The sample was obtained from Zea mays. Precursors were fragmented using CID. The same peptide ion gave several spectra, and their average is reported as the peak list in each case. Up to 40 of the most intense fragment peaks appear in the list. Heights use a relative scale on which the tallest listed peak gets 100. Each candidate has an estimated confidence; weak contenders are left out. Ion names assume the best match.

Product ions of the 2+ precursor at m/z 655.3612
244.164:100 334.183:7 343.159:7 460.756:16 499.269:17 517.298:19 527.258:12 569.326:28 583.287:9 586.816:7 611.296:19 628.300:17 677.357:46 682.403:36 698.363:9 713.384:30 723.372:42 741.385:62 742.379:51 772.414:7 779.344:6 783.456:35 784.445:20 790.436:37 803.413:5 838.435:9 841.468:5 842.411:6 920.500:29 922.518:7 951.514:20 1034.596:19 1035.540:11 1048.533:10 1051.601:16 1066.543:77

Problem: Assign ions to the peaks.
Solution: 244.164 y2+ +PK, 569.326 y5+ +PID, 682.403 y6+ +L, 783.456 y7+ +T, 920.500 y8+ +H, 460.756 y8++, 517.298 y9++ +L, 527.258 b4+, 628.300 b5+ +T, 741.385 b6+ +L, 838.435 b7+ +P, 951.514 b8+ +I, 1066.543 b9+ +D, 723.372 b6-H2O+, 1048.533 b9-H2O+, 713.384 a6+, 742.379 b6+ isotope

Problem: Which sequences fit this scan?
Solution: FELHTLPIDPK, 99%

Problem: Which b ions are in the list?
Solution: b4, b5, b6, b7, b8 and b9.